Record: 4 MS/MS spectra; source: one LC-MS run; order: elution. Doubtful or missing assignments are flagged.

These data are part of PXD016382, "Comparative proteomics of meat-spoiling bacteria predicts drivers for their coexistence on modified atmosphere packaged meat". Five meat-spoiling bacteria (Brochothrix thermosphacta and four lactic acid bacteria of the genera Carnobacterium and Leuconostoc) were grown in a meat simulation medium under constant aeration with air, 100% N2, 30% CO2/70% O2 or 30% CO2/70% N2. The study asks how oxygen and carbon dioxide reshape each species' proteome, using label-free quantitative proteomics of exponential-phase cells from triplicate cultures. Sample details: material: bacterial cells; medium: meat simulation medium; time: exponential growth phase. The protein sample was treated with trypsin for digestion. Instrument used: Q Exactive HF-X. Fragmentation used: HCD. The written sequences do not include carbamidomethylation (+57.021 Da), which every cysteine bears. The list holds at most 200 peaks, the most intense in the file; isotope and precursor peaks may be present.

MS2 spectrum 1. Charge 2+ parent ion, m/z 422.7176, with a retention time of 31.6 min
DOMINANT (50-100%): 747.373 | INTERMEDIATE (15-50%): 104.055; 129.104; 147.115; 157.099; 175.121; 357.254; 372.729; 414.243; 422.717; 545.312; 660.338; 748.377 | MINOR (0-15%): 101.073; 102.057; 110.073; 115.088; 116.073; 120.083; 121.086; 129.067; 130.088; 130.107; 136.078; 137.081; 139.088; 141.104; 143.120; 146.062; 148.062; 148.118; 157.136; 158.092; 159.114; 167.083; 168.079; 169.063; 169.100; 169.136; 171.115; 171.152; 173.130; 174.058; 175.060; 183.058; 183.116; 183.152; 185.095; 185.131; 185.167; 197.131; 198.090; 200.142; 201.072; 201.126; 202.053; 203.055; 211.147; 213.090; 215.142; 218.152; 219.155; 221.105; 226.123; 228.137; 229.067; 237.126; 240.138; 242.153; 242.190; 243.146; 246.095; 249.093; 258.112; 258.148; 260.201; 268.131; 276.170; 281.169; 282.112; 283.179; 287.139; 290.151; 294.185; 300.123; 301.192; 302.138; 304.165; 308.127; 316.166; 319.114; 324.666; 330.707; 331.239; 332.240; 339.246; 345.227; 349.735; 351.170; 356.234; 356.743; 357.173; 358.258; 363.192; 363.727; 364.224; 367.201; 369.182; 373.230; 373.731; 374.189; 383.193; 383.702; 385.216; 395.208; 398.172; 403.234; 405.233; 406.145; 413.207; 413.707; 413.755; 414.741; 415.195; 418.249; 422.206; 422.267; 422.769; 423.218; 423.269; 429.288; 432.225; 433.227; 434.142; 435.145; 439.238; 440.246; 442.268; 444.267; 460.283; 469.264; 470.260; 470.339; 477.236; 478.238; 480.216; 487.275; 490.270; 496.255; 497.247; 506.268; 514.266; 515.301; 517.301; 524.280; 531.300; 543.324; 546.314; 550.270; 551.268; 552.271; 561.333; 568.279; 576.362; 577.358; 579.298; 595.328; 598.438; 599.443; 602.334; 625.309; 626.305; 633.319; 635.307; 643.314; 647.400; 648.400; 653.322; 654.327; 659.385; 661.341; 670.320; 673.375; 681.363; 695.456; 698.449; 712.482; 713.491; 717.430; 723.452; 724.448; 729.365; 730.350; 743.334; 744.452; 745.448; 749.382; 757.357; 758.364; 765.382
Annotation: 175.121 (y1); 304.165 (y2); 432.225 (y3); 545.312 (y4); 660.338 (y5); 747.373 (y6); 374.189 (y6^2); 185.095 (b2); 300.123 (b3); 413.207 (b4); 158.092 (y1-NH3); 287.139 (y2-NH3); 415.195 (y3-NH3); 643.314 (y5-NH3); 729.365 (y6-H2O); 730.350 (y6-NH3); 167.083 (b2-H2O); 282.112 (b3-H2O); 157.099 (a2); 385.216 (a4); 422.717 (p^2); 242.153 (int IQ); 258.112 (int QE); 101.073 (imm. Q); 102.057 (imm. E); 423.218 (p^2 iso1); 433.227 (y3 iso1); 546.314 (y4 iso1); 661.341 (y5 iso1); 748.377 (y6 iso1); 749.382 (y6 iso2)
Match: PSDIQER, near certain, 99%
Mods: none; Chemical formula: C34H57N11O14; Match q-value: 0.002; Residues the ladder does not order: none

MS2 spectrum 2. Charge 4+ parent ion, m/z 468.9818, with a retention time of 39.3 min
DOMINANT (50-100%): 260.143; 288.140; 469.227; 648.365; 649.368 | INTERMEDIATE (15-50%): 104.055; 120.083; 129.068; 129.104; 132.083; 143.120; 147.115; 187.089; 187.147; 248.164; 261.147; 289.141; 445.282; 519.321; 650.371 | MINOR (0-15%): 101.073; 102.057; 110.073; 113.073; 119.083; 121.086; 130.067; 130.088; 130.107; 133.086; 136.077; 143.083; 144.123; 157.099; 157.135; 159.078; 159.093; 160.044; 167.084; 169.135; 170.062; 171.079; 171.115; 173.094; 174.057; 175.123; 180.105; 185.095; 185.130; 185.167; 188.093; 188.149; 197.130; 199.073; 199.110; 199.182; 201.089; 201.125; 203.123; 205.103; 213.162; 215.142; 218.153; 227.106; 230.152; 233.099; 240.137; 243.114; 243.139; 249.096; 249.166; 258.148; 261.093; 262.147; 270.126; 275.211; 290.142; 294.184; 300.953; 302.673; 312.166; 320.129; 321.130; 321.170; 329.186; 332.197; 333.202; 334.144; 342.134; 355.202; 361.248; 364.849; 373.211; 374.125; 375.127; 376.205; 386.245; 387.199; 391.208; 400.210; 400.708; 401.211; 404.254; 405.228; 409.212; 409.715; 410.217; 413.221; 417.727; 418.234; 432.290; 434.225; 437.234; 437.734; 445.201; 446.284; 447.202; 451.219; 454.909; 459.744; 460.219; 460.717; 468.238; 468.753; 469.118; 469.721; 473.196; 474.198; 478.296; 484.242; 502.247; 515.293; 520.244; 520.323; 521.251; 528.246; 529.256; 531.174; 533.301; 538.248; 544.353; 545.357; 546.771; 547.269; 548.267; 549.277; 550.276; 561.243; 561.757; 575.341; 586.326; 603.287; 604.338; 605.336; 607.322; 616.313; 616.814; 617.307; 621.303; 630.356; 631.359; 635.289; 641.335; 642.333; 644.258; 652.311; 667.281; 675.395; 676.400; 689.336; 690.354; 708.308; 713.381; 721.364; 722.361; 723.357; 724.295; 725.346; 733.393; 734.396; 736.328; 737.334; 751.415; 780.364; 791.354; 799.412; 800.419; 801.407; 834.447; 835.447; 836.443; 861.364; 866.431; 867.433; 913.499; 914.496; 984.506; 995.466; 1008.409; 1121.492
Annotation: 147.115 (y1); 275.211 (y2); 404.254 (y3); 533.301 (y4); 604.338 (y5); 302.673 (y5^2); 751.415 (y6); 376.205 (y6^2); 866.431 (y7); 995.466 (y8); 546.771 (y9^2); 364.849 (y9^3); 780.364 (b6); 1121.492 (b9); 561.243 (b9^2); 129.104 (y1-H2O); 130.088 (y1-NH3); 386.245 (y3-H2O); 515.293 (y4-H2O); 258.148 (y4-H2O^2); 586.326 (y5-H2O); 733.393 (y6-H2O); 197.130 (b2-CH4SO); 243.114 (b2-H2O); 102.057 (imm. E); 104.055 (imm. M); 120.083 (imm. F); 121.086 (imm. F iso1); 130.107 (y1-H2O iso1); 547.269 (y9^2 iso1); 605.336 (y5 iso1); 734.396 (y6-H2O iso1); 867.433 (y7 iso1)
Match: IM[Oxidation]DKFEPEDFAEEKK isolated at M+1, very likely, 90%
Mods: oxidation on M2; Chemical formula: C83H126N18O29S; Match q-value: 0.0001; Residues the ladder does not order: I1-E6

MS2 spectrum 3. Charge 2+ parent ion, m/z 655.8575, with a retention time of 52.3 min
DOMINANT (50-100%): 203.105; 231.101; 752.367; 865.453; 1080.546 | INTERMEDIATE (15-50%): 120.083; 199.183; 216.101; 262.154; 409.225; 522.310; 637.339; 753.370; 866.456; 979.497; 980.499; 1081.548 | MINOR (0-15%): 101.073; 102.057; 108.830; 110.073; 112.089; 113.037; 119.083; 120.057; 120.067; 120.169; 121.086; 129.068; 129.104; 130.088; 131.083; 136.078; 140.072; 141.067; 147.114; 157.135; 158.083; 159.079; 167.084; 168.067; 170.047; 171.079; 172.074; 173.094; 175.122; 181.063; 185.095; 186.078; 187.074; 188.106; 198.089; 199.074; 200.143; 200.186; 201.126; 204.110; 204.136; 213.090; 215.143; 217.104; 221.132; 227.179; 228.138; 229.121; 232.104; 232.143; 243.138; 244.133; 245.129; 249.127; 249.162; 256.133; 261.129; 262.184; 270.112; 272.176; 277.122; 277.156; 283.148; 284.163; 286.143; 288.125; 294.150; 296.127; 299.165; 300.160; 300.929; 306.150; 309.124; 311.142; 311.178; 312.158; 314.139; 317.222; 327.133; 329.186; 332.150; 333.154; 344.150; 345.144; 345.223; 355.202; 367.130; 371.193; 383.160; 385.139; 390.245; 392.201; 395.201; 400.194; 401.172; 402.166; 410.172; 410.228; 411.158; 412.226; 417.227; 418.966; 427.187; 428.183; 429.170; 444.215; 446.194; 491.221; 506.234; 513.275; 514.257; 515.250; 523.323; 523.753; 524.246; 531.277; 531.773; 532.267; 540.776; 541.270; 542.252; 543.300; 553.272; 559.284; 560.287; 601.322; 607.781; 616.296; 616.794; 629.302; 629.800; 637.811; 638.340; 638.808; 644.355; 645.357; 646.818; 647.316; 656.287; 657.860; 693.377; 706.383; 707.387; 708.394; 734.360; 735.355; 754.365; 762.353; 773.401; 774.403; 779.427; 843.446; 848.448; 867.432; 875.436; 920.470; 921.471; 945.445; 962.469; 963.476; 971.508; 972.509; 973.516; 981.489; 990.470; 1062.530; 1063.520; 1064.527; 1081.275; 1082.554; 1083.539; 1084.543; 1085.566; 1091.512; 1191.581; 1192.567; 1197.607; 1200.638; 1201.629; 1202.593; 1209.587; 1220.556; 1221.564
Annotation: 175.122 (y1); 232.143 (y2); 417.227 (y4); 644.355 (y6); 773.401 (y7); 920.470 (y8); 1083.539 (y9); 227.179 (b2); 390.245 (b3); 199.183 (a2); 101.073 (imm. Q); 102.057 (imm. E); 112.089 (imm. R-NH3); 120.083 (imm. F); 136.078 (imm. Y); 121.086 (imm. F iso1); 200.186 (a2 iso1); 645.357 (y6 iso1); 774.403 (y7 iso1); 921.471 (y8 iso1); 1084.543 (y9 iso1)
Match: ILYFELNGQGR isolated at M+1, toss-up, 60% / IIYFELNGQGR isolated at M+1, long shot, 25%
Mass alone cannot separate the I and L versions.

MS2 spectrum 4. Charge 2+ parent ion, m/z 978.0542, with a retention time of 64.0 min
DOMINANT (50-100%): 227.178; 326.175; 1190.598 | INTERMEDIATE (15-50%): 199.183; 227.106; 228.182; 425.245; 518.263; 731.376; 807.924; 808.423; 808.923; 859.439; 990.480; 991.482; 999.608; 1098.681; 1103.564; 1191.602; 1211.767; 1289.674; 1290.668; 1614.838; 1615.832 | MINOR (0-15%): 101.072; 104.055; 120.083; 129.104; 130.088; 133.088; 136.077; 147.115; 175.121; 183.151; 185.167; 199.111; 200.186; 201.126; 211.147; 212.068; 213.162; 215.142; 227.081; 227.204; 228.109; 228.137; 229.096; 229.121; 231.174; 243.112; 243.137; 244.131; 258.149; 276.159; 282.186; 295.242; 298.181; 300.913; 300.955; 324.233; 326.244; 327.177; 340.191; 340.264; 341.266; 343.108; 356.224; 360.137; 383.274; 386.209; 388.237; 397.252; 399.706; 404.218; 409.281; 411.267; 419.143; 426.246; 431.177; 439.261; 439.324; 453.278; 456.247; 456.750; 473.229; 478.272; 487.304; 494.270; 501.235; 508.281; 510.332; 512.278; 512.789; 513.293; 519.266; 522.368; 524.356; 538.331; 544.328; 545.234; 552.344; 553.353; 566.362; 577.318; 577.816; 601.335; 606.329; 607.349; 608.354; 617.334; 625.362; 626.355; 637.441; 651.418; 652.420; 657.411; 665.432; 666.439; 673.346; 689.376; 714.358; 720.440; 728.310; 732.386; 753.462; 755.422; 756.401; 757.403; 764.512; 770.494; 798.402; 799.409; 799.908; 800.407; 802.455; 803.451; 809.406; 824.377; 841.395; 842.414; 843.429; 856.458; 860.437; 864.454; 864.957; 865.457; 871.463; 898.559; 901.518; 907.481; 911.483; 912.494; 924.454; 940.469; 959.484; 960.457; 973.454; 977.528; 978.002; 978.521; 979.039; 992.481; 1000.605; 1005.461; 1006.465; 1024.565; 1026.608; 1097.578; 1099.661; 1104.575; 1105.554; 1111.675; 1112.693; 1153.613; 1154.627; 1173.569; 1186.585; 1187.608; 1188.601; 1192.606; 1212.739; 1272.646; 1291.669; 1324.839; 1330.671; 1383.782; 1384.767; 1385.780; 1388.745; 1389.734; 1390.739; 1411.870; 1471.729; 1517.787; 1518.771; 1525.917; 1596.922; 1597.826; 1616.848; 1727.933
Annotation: 147.115 (y1); 276.159 (y2); 404.218 (y3); 518.263 (y4); 617.334 (y5); 731.376 (y6); 859.439 (y7); 990.480 (y8); 1103.564 (y9); 1190.598 (y10); 1289.674 (y11); 1388.745 (y12); 1517.787 (y13); 1614.838 (y14); 807.924 (y14^2); 1727.933 (y15); 227.178 (b2); 340.264 (b3); 566.362 (b5); 665.432 (b6); 129.104 (y1-H2O); 130.088 (y1-NH3); 258.149 (y2-H2O); 386.209 (y3-H2O); 501.235 (y4-NH3); 842.414 (y7-NH3); 973.454 (y8-NH3); 1173.569 (y10-NH3); 1272.646 (y11-NH3); 799.409 (y14-NH3^2); 199.183 (a2); 637.441 (a6); 183.151 (int LP-CO); 199.111 (int PE-CO); 201.126 (int SI); 211.147 (int LP); 227.106 (int PE); 229.121 (int EV); 243.112 (int QN); 324.233 (int LLP); 326.175 (int PEV); 340.191 (int LPE); 425.245 (int PEVV); 439.261 (int LPEV); 453.278 (int LLPE); 512.278 (int PEVVS); 625.362 (int PEVVSI); 101.072 (imm. Q); 104.055 (imm. M); 200.186 (a2 iso1); 228.109 (int PE iso1); 327.177 (int PEV iso1); 341.266 (b3 iso1); 426.246 (int PEVV iso1); 519.266 (y4 iso1); 666.439 (b6 iso1); 732.386 (y6 iso1); 799.908 (y14-NH3^2 iso1); 800.407 (y14-NH3^2 iso2); 808.423 (y14^2 iso1); 808.923 (y14^2 iso2); 860.437 (y7 iso1); 991.482 (y8 iso1); 992.481 (y8 iso2); 1104.575 (y9 iso1); 1191.602 (y10 iso1); 1192.606 (y10 iso2); 1290.668 (y11 iso1); 1291.669 (y11 iso2); 1615.832 (y14 iso1); 1616.848 (y14 iso2)
Match: ILLPEVVSIMQNVNQEK isolated at M+1, near certain, 99%
Mods: none; Chemical formula: C86H148N22O27S; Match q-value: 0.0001; Residues the ladder does not order: none